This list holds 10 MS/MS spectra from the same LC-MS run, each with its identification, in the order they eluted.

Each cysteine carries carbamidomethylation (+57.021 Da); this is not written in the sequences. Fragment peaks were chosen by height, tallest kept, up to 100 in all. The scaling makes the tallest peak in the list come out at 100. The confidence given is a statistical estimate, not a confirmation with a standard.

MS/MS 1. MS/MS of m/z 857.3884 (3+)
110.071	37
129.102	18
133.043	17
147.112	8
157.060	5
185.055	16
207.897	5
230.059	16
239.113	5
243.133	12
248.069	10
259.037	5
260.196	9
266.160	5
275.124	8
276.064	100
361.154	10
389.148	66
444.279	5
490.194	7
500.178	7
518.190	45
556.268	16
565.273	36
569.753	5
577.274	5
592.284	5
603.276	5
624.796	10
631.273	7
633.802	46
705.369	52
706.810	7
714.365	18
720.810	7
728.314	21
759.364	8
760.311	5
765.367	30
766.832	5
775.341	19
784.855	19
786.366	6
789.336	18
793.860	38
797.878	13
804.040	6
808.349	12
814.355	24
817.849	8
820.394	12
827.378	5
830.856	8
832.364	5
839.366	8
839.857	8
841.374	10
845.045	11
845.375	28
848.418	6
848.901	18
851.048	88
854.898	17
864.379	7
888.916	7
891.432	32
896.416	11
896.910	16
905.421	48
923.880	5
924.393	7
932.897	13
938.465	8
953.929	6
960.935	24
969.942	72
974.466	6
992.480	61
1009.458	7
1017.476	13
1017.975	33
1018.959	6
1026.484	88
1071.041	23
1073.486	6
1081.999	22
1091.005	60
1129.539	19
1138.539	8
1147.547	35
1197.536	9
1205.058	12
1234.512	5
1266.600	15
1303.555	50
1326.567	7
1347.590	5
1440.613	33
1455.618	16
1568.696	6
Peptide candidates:
1. CDLELETNGRDHHTADLCREK isolated at M+1, almost certain, 99%
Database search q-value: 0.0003; Order not shown by the fragments: G9-D11, C18-E20
Fragment ions:
imm(H) 110.07
y(1)-H2O 129.10
a(1) 133.04
y(1) 147.11
int(HT) 239.11
int(LE) 243.13
a(2) 248.07
int(HH) 275.12
b(2) 276.06
a(3) 361.15
b(3) 389.15
a(4) 490.19
b(4)-H2O 500.18
b(4) 518.19
y(9)-H2O^2+ 556.27
y(9)^2+ 565.27
y(4) 592.28
a(5) 603.28
y(10)-H2O^2+ 624.80
b(5) 631.27
y(10)^2+ 633.80
y(5) 705.37
b(12)^2+ 720.81
b(6) 760.31
y(19)^3+ 765.37
b(13)^2+ 789.34
y(13)^2+ 797.88
y(6) 820.39
b(14)-H2O^2+ 830.86
b(14)^2+ 839.86
p-H2O^3+ 851.05
y(14)^2+ 854.90
y(7) 891.43
y(15)-H2O^2+ 896.42
y(15)-NH3^2+ 896.91
y(15)^2+ 905.42
b(16)^2+ 932.90
y(16)-H2O^2+ 960.94
y(16)^2+ 969.94
y(8)-H2O 974.47
y(8) 992.48
y(17)-H2O^2+ 1017.48
y(17)-NH3^2+ 1017.98
y(17)^2+ 1026.48
y(18)-H2O^2+ 1082.00
y(18)^2+ 1091.01
y(9) 1129.54
y(19)-H2O^2+ 1138.54
y(19)^2+ 1147.55
y(20)^2+ 1205.06
y(10) 1266.60
b(11) 1303.56
b(12) 1440.61

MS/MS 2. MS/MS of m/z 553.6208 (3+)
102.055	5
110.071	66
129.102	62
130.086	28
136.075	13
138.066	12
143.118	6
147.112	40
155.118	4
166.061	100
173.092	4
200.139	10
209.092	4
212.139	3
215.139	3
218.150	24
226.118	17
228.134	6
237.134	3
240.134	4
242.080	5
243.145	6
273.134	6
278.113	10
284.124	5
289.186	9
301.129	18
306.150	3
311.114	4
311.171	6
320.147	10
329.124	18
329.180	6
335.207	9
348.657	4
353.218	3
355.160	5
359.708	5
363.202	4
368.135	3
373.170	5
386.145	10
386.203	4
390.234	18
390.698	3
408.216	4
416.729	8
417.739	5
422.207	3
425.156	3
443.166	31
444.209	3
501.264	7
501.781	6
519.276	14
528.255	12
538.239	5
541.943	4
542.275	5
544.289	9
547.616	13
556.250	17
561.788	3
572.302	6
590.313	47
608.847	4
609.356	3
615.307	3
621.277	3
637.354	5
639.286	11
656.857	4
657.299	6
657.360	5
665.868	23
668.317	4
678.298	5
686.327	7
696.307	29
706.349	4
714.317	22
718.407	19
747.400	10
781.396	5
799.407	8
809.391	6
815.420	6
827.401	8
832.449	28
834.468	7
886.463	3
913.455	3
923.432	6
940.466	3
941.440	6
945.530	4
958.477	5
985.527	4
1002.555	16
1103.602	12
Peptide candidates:
1. [Formyl]-HYGGLTGLNKAETAAK, highly likely, 90%
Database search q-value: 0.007; Order not shown by the fragments: none
Fragment ions:
imm(E) 102.06
imm(H) 110.07
y(1)-H2O 129.10
y(1)-NH3 130.09
imm(Y) 136.08
a(1) 138.07
y(1) 147.11
b(1) 166.06
int(TA) 173.09
y(2)-H2O 200.14
int(LT) 215.14
y(2) 218.15
int(LN) 228.13
int(NK) 243.15
int(YGG) 278.11
y(3) 289.19
a(2) 301.13
b(2)-H2O 311.11
int(KAE-H2O) 311.17
b(6)-H2O^2+ 320.15
b(2) 329.12
int(KAE) 329.18
b(7)-H2O^2+ 348.66
y(7)^2+ 359.71
b(3)-H2O 368.14
int(AETA) 373.17
b(3) 386.15
int(TGLN) 386.20
y(4) 390.23
y(8)-NH3^2+ 408.22
y(8)^2+ 416.73
b(4)-H2O 425.16
b(4) 443.17
y(5)-H2O 501.26
y(10)^2+ 501.78
y(5) 519.28
a(5) 528.26
b(5)-H2O 538.24
p-H2O^3+ 547.62
b(5) 556.25
b(11)-H2O^2+ 561.79
y(6)-H2O 572.30
y(6) 590.31
y(12)^2+ 608.85
y(13)^2+ 637.35
b(6)-H2O 639.29
y(14)-H2O^2+ 656.86
b(6) 657.30
y(14)-NH3^2+ 657.36
y(14)^2+ 665.87
a(7) 686.33
b(7)-H2O 696.31
b(7) 714.32
y(7) 718.41
y(15)^2+ 747.40
a(8) 799.41
b(8)-H2O 809.39
y(8)-NH3 815.42
b(8) 827.40
y(8) 832.45
a(9) 913.46
b(9)-H2O 923.43
b(9) 941.44
y(9) 945.53
y(10)-NH3 985.53
y(10) 1002.56
y(11) 1103.60

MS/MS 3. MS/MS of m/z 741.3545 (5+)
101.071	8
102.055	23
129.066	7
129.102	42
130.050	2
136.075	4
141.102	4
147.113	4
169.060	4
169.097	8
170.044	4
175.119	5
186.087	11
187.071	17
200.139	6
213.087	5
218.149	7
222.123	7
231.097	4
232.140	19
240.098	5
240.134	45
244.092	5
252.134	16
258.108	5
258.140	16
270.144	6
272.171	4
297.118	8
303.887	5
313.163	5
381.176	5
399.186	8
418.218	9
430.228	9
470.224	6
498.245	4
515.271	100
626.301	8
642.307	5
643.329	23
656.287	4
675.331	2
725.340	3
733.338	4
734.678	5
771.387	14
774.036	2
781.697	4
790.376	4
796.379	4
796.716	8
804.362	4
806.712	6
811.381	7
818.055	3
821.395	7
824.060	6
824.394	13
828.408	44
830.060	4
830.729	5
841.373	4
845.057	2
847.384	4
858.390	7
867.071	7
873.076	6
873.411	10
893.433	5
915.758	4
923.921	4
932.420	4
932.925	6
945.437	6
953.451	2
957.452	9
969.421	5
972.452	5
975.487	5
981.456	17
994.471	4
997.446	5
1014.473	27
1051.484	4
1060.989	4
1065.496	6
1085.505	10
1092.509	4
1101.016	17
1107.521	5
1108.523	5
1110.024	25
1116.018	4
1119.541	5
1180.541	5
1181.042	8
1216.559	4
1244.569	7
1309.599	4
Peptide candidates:
1. EKPTDTEGLEGSPEKHEPSAVPATEAGEGQQPWGR isolated at M+1, almost certain, 99%
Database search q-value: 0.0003; Order not shown by the fragments: E1-G8, L9-S12, P13-E17, S19-V21, P22-A23
Fragment ions:
imm(Q) 101.07
a(1) 102.06
int(AG) 129.07
int(EG-H2O) 169.06
b(3)-H2O^2+ 169.10
y(1) 175.12
int(GQ) 186.09
int(EG) 187.07
int(TE-H2O) 213.09
int(TE) 231.10
y(2) 232.14
int(EAG-H2O) 240.10
b(2)-H2O 240.13
int(GEG) 244.09
int(PAT-H2O) 252.13
int(EAG) 258.11
y(4)^2+ 258.14
int(PAT) 270.14
int(PATE) 399.19
y(3) 418.22
y(8)-H2O^2+ 470.22
y(4)-NH3 498.25
y(4) 515.27
y(5)-NH3 626.30
y(5) 643.33
y(14)-H2O^2+ 733.34
y(6) 771.39
b(23)^3+ 796.38
b(23)^3+ iso1 796.72
y(7)-NH3 811.38
y(7) 828.41
b(24)^3+ 830.06
b(8) 858.39
b(25)^3+ 873.08
b(25)^3+ iso1 873.41
b(27)^3+ 915.76
b(17)-H2O^2+ 923.92
b(17)^2+ 932.93
b(9)-H2O 953.45
y(8) 957.45
b(18)-H2O^2+ 972.45
b(18)^2+ 981.46
y(9)-NH3 997.45
y(9) 1014.47
b(20)-H2O^2+ 1051.48
y(10) 1085.51
b(21)-H2O^2+ 1101.02
b(21)^2+ 1110.02
a(12) 1216.56
b(12) 1244.57

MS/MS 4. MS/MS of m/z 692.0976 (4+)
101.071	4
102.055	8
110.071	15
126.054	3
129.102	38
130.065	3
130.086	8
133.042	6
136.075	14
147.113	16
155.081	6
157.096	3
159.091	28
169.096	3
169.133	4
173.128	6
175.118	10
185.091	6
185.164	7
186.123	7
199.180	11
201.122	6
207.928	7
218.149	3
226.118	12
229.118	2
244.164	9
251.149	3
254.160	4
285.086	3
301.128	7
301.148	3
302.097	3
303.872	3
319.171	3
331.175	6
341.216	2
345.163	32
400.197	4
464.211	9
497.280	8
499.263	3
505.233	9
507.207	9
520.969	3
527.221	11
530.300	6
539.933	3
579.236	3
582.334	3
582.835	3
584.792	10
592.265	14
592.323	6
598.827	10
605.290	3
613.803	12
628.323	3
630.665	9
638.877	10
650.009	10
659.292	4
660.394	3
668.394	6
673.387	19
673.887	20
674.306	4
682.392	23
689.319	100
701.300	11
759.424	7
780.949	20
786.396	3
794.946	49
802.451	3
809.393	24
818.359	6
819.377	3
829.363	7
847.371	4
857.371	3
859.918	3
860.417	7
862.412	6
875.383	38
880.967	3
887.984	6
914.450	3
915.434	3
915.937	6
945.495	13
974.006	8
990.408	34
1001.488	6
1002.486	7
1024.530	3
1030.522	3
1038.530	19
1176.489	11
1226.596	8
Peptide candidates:
1. RPRPGVSKDGLLSPGAWN[Deamidated]GEPSGEGSR isolated at M+1, highly likely, 90%
Order not shown by the fragments: R1-P2, R3-D9, G10-L11, P14-G15, G23-E24, G25-S26
Fragment ions:
imm(E) 102.06
int(GV-CO) 129.10
int(PG) 155.08
int(GV) 157.10
imm(W) 159.09
int(LS-CO) 173.13
y(1) 175.12
int(SP) 185.09
int(LS) 201.12
int(PGA) 226.12
b(2) 254.16
int(KDG) 301.15
int(N[Deamidated]GE) 302.10
y(3) 319.17
y(7)^2+ 345.16
b(9)^2+ 497.28
y(5) 505.23
int(PGAWN[Deamidated]) 527.22
b(16)^3+ 530.30
b(11)^2+ 582.33
b(11)^2+ iso1 582.84
y(6) 592.27
b(17)^3+ 592.32
b(18)^3+ 630.67
b(12)^2+ 638.88
b(13)-H2O^2+ 673.39
b(13)-H2O^2+ iso1 673.89
b(13)^2+ 682.39
y(7) 689.32
y(14)^2+ 701.30
b(15)^2+ 759.42
b(16)^2+ 794.95
y(8) 818.36
y(9)-H2O 857.37
y(9) 875.38
b(17)^2+ 887.98
b(18)^2+ 945.50
b(19)^2+ 974.01
y(10) 990.41
b(20)^2+ 1038.53
y(11) 1176.49

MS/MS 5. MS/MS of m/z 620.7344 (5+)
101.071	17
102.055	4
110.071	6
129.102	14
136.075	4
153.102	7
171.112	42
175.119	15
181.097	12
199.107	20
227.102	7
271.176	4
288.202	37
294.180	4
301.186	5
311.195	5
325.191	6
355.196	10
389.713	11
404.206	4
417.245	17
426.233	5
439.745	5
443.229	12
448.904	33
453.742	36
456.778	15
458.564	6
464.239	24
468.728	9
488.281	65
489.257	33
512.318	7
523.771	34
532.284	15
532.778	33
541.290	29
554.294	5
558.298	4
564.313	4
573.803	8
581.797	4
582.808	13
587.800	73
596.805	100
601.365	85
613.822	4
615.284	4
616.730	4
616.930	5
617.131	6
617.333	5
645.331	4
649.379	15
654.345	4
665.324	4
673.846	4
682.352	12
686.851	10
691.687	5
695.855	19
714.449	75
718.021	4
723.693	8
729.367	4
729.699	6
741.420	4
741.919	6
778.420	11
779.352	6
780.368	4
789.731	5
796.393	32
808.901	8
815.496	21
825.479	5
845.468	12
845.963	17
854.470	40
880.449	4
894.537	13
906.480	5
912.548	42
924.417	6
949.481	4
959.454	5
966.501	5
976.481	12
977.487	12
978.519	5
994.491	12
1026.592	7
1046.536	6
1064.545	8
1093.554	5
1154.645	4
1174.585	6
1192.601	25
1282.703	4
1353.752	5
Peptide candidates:
1. LRLEHEQASQPTPEKAQQNPTLLAELR isolated at M+2, almost certain, 99%
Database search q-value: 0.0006; Order not shown by the fragments: L1-E4, P13-E14
Fragment ions:
imm(Q) 101.07
imm(E) 102.06
imm(H) 110.07
int(PT-CO) 171.11
y(1) 175.12
int(PT-H2O) 181.10
int(PT) 199.11
int(PE) 227.10
y(2)-NH3 271.18
y(2) 288.20
y(5)^2+ 301.19
b(5)^2+ 325.19
int(PEK) 355.20
b(6)^2+ 389.71
y(3) 417.25
int(PEKA) 426.23
b(7)^2+ 453.74
y(8)^2+ 456.78
b(12)^3+ 464.24
y(4) 488.28
b(8)^2+ 489.26
b(4) 512.32
b(9)-H2O^2+ 523.77
b(9)^2+ 532.78
int(PEKAQ) 554.29
b(10)-H2O^2+ 587.80
b(10)^2+ 596.81
y(5) 601.37
p-H2O^5+ 616.73
p-NH3^5+ 616.93
p-NH3^5+ iso1 617.13
p-NH3^5+ iso2 617.33
b(11)^2+ 645.33
b(5) 649.38
int(PEKAQQ) 682.35
b(12)-H2O^2+ 686.85
b(12)^2+ 695.86
y(6) 714.45
b(19)^3+ 729.37
b(19)^3+ iso1 729.70
y(13)^2+ 741.42
y(13)^2+ iso1 741.92
b(6) 778.42
b(14)^2+ 808.90
y(7) 815.50
y(15)-H2O^2+ 845.47
y(15)-NH3^2+ 845.96
y(15)^2+ 854.47
y(8)-H2O 894.54
b(7) 906.48
y(8) 912.55
y(9) 1026.59
b(9)-H2O 1046.54
b(9) 1064.55
b(19)^2+ 1093.55
y(10) 1154.65
b(10)-H2O 1174.59
b(10) 1192.60
y(11) 1282.70
y(12) 1353.75

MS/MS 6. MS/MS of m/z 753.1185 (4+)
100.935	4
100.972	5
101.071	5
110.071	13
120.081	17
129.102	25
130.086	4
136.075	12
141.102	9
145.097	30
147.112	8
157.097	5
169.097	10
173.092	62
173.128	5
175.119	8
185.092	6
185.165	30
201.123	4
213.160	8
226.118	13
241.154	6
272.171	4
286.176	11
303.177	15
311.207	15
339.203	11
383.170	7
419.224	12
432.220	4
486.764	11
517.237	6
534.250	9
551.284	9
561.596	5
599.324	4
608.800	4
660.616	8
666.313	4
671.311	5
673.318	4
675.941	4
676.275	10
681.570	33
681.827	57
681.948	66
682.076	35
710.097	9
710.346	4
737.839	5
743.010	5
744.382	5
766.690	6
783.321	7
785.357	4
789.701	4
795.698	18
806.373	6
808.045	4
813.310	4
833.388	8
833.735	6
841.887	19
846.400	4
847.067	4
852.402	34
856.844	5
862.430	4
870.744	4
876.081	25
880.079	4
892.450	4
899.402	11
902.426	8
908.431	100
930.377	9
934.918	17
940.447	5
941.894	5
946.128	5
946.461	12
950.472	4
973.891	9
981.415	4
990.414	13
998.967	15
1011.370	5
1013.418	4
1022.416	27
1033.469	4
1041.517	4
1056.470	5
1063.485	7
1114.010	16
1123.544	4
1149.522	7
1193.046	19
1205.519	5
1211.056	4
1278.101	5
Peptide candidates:
1. TALPAGLSATEKADAHEEDELRAAEEQR isolated at M+1, almost certain, 99%
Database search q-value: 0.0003; Order not shown by the fragments: T1-A2, L21-E25
Fragment ions:
imm(Q) 101.07
imm(H) 110.07
int(PA-CO) 141.10
a(2) 145.10
int(PA) 169.10
b(2) 173.09
int(LS-CO) 173.13
y(1) 175.12
int(LS) 201.12
int(PAG) 226.12
b(3) 286.18
y(2) 303.18
int(LPAG) 339.20
y(3) 432.22
y(8)^2+ 486.76
y(9)^2+ 551.28
y(14)^3+ 561.60
y(10)^2+ 608.80
y(17)^3+ 666.31
y(11)^2+ 673.32
y(12)^2+ 737.84
y(19)^3+ 743.01
y(20)^3+ 766.69
y(21)^3+ 795.70
y(13)^2+ 806.37
y(22)^3+ 833.39
y(14)^2+ 841.89
y(23)^3+ 852.40
y(24)^3+ 876.08
y(15)^2+ 899.40
y(25)^3+ 908.43
y(16)^2+ 934.92
y(26)^3+ 946.13
y(26)^3+ iso1 946.46
y(17)^2+ 998.97
y(18)^2+ 1063.49
y(19)^2+ 1114.01
y(20)^2+ 1149.52
y(21)^2+ 1193.05
y(23)^2+ 1278.10

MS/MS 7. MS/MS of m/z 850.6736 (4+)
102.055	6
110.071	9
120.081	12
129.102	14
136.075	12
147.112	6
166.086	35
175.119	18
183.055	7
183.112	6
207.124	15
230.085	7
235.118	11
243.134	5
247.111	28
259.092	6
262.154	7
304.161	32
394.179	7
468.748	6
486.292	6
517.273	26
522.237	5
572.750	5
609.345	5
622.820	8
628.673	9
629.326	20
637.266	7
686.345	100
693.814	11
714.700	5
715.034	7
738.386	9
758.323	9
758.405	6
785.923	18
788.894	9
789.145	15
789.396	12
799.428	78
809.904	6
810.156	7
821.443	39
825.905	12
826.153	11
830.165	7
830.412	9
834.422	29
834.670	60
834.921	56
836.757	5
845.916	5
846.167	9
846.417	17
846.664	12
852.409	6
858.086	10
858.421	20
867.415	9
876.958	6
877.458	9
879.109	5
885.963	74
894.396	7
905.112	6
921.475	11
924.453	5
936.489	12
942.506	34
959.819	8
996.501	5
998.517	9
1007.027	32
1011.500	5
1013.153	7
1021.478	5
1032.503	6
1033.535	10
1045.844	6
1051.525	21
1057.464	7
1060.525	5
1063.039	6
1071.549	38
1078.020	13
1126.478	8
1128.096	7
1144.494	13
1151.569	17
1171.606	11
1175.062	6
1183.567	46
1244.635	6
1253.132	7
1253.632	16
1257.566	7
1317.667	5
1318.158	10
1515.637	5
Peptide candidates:
1. VM[Oxidation]FQDKEYSIEEIEAGRIPNPHLGPVEER isolated at M+1, almost certain, 99%
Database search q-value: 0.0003; Order not shown by the fragments: V1-M2, G16-R17, P19-N20, P25-E27
Fragment ions:
imm(E) 102.06
imm(H) 110.07
imm(F) 120.08
imm(Y) 136.08
y(1) 175.12
b(2)-CH4SO 183.11
int(PH-CO) 207.12
int(PH) 235.12
int(IE) 243.13
b(2) 247.11
int(EE) 259.09
y(2) 304.16
b(3) 394.18
y(8)^2+ 468.75
y(9)^2+ 517.27
b(4) 522.24
b(9)^2+ 572.75
y(11)^2+ 622.82
y(17)^3+ 628.67
y(5) 629.33
b(5) 637.27
y(6) 686.35
b(11)^2+ 693.81
y(19)^3+ 714.70
y(19)^3+ iso1 715.03
y(14)^2+ 785.92
y(27)^4+ 788.89
y(27)^4+ iso1 789.15
y(27)^4+ iso2 789.40
y(7) 799.43
y(15)^2+ 821.44
p-CH4SO^4+ 834.42
p-CH4SO^4+ iso1 834.67
p-CH4SO^4+ iso2 834.92
p-H2O^4+ 845.92
p-NH3^4+ 846.17
p-NH3^4+ iso1 846.42
p-NH3^4+ iso2 846.66
b(22)^3+ 867.42
y(16)-H2O^2+ 876.96
y(16)-NH3^2+ 877.46
y(16)^2+ 885.96
b(7) 894.40
b(23)^3+ 905.11
y(24)^3+ 921.48
y(8) 936.49
y(17)^2+ 942.51
y(25)^3+ 959.82
y(18)-NH3^2+ 998.52
y(18)^2+ 1007.03
b(17)^2+ 1021.48
b(27)^3+ 1032.50
y(9) 1033.54
y(27)^3+ 1051.53
b(8) 1057.46
y(19)-NH3^2+ 1063.04
y(19)^2+ 1071.55
b(18)^2+ 1078.02
b(9)-H2O 1126.48
y(20)^2+ 1128.10
b(9) 1144.49
y(21)^2+ 1171.61
b(20)-NH3^2+ 1175.06
b(20)^2+ 1183.57
y(11) 1244.64
y(22)^2+ 1253.13
y(22)^2+ iso1 1253.63
y(23)^2+ 1317.67
y(23)^2+ iso1 1318.16

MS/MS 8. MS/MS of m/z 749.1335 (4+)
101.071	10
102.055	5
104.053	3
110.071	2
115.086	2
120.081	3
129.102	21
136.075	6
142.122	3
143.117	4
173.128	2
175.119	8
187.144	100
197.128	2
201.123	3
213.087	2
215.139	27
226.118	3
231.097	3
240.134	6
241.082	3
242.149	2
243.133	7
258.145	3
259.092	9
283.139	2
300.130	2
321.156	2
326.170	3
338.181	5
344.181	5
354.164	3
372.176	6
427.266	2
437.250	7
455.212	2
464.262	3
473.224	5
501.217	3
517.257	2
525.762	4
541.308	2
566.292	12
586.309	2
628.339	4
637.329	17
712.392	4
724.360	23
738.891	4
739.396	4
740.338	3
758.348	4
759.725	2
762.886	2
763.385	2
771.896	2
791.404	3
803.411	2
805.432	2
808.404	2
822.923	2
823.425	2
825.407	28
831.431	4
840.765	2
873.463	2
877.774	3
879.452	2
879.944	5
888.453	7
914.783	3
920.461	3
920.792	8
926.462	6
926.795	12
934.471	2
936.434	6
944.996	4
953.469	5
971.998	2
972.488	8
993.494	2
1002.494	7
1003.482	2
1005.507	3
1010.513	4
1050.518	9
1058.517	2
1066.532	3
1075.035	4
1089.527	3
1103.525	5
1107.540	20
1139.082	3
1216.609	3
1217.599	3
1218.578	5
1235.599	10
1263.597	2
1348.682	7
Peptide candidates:
1. TIEELEKEMLNGQKLQGPQTSAEVYR isolated at M+2, almost certain, 99%
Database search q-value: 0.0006; Order not shown by the fragments: T1-I2, G12-Q13
Fragment ions:
imm(Q) 101.07
imm(E) 102.06
imm(M) 104.05
imm(Y) 136.08
y(1) 175.12
a(2) 187.14
b(2)-H2O 197.13
b(2) 215.14
int(PQ) 226.12
int(EE-CO) 231.10
int(EK-H2O) 240.13
int(EE-H2O) 241.08
int(LQ) 242.15
int(IE) 243.13
int(EK) 258.15
int(EE) 259.09
int(QGP) 283.14
int(NGQ) 300.13
y(2)-NH3 321.16
b(3)-H2O 326.17
y(2) 338.18
b(3) 344.18
int(IEE-H2O) 354.16
int(IEE) 372.18
int(GQKL) 427.27
y(3) 437.25
b(4)-H2O 455.21
b(4) 473.22
int(EELE) 501.22
y(9)^2+ 525.76
y(4) 566.29
b(5) 586.31
y(5) 637.33
y(6) 724.36
y(13)^2+ 738.89
y(13)^2+ iso1 739.40
y(20)^3+ 759.73
y(15)-NH3^2+ 822.92
y(15)-NH3^2+ iso1 823.43
y(7) 825.41
y(15)^2+ 831.43
y(16)-H2O^2+ 879.45
y(16)-NH3^2+ 879.94
y(16)^2+ 888.45
y(24)^3+ 926.46
y(24)^3+ iso1 926.80
b(16)-NH3^2+ 934.47
y(8)-NH3 936.43
y(17)^2+ 945.00
y(8) 953.47
b(8) 972.49
y(18)^2+ 1010.51
y(9) 1050.52
y(19)-NH3^2+ 1066.53
y(19)^2+ 1075.04
y(10)-H2O 1089.53
b(9) 1103.53
y(10) 1107.54
y(20)^2+ 1139.08
b(10) 1216.61
y(11)-NH3 1218.58
y(11) 1235.60
y(12) 1348.68

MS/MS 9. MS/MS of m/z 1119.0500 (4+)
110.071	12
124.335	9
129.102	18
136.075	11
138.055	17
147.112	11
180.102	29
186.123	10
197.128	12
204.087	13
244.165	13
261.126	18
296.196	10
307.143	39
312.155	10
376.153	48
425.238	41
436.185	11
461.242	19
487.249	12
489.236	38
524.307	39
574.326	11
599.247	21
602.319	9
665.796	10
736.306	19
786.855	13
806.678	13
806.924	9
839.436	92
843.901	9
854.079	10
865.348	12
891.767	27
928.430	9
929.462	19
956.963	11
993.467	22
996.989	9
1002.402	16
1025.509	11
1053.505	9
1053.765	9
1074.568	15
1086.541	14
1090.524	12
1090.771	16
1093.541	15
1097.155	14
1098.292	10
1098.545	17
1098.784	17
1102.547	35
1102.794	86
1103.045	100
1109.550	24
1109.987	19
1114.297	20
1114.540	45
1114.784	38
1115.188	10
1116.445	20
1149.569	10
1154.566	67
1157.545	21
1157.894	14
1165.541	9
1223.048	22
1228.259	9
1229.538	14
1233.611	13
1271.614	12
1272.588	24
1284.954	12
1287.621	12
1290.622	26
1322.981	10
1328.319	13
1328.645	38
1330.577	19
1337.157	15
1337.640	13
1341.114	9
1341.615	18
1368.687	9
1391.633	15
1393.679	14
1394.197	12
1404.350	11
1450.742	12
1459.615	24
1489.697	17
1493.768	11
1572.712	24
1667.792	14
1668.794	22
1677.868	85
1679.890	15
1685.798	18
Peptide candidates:
1. IM[Oxidation]DLLGDQVKLNHPVTHVDQSSDNIIIETLNHEHYECK isolated at M+2, almost certain, 98%
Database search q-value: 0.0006; Order not shown by the fragments: I1-M2, D7-H13, P14-V15, Q20-D23
Fragment ions:
imm(H) 110.07
y(1)-H2O 129.10
imm(Y) 136.08
y(1) 147.11
b(2)-CH4SO 197.13
b(2) 261.13
y(2) 307.14
b(3)-CH4SO 312.16
b(3) 376.15
b(4)-CH4SO 425.24
y(3) 436.19
a(4) 461.24
b(4) 489.24
a(5) 574.33
y(4) 599.25
b(5) 602.32
y(10)^2+ 665.80
y(5) 736.31
y(12)^2+ 786.86
y(6) 865.35
b(24)^3+ 891.77
b(25)^3+ 929.46
y(15)^2+ 956.96
y(25)^3+ 993.47
y(7) 1002.40
p-CH4SO^4+ 1102.55
p-CH4SO^4+ iso1 1102.79
p-CH4SO^4+ iso2 1103.05
p-NH3^4+ 1114.30
p-NH3^4+ iso1 1114.54
p-NH3^4+ iso2 1114.78
y(8) 1116.45
y(19)^2+ 1165.54
y(20)^2+ 1223.05
y(9) 1229.54
y(32)^3+ 1271.61
y(21)^2+ 1272.59
y(33)^3+ 1290.62
y(34)^3+ 1328.32
b(24)-NH3^2+ 1328.65
y(10) 1330.58
b(24)^2+ 1337.16
y(22)^2+ 1341.11
y(22)^2+ iso1 1341.62
y(23)^2+ 1391.63
b(25)^2+ 1393.68
y(36)^3+ 1404.35
y(11) 1459.62
y(25)^2+ 1489.70
b(13) 1493.77
y(12) 1572.71
y(13)-H2O 1667.79
y(13)-H2O iso1 1668.79
y(13) 1685.80

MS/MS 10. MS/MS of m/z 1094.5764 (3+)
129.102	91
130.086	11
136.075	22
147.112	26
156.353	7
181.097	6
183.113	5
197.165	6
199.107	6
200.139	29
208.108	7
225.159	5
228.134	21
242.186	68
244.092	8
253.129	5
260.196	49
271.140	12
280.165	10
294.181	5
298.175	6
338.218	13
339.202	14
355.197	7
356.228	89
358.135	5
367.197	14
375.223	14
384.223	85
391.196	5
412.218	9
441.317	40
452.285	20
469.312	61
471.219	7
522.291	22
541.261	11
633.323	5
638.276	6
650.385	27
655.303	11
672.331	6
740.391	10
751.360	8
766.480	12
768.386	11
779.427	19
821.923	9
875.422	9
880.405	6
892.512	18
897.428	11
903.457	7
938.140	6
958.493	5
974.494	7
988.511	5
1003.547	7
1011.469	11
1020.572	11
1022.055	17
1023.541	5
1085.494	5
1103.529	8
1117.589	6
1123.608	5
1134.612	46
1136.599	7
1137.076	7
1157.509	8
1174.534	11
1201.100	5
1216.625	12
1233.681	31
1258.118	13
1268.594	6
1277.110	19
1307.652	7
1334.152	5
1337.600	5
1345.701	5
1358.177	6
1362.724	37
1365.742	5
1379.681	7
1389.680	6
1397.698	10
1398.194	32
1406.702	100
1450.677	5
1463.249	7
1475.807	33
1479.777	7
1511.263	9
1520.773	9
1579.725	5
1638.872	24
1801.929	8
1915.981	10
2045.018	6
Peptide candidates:
1. LKNIPTVNENLENYYLEVNQLEKFDIK isolated at M+1, almost certain, 99%
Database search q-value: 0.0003; Order not shown by the fragments: L1-K2, E9-N10
Fragment ions:
y(1)-H2O 129.10
y(1)-NH3 130.09
imm(Y) 136.08
y(1) 147.11
int(PT-H2O) 181.10
int(PT) 199.11
int(NI-CO) 200.14
b(2)-NH3 225.16
int(NI) 228.13
b(2) 242.19
int(NE) 244.09
y(2) 260.20
int(PTV-H2O) 280.17
int(PTV) 298.18
b(3)-H2O 338.22
b(3)-NH3 339.20
b(3) 356.23
int(NEN) 358.14
y(3) 375.22
int(KFD) 391.20
int(PTVN) 412.22
a(4) 441.32
b(4)-NH3 452.29
b(4) 469.31
int(NENL) 471.22
y(4) 522.29
int(PTVNE) 541.26
y(5) 650.39
int(PTVNEN) 655.30
b(13)^2+ 740.39
b(7) 766.48
y(6) 779.43
b(14)^2+ 821.92
y(7) 892.51
b(15)^2+ 903.46
y(15)^2+ 958.49
y(8)-NH3 1003.55
y(8) 1020.57
y(9)-NH3 1117.59
b(10) 1123.61
y(9) 1134.61
y(19)^2+ 1201.10
y(10) 1233.68
y(20)^2+ 1258.12
y(21)^2+ 1307.65
y(11)-NH3 1345.70
y(22)^2+ 1358.18
y(11) 1362.72
b(12) 1365.74
y(23)-H2O^2+ 1397.70
y(23)-NH3^2+ 1398.19
y(23)^2+ 1406.70
y(24)^2+ 1463.25
y(12) 1475.81
b(13) 1479.78
b(25)^2+ 1511.26
y(13) 1638.87
y(14) 1801.93
y(15) 1915.98
y(16) 2045.02

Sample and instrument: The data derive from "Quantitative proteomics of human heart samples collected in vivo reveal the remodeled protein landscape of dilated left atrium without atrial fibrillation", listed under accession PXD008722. Sample: Homo sapiens. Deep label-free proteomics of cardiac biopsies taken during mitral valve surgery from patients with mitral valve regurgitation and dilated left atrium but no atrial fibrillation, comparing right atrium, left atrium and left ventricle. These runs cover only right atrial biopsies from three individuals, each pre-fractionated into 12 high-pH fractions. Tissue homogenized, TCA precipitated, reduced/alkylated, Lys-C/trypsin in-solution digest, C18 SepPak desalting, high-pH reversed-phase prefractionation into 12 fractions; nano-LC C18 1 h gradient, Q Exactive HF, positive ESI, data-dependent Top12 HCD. The sample: material: right atrium biopsy; clinical group: mitral valve regurgitation; fraction: 3. enzyme=trypsin. MS2 fragmentation method: HCD.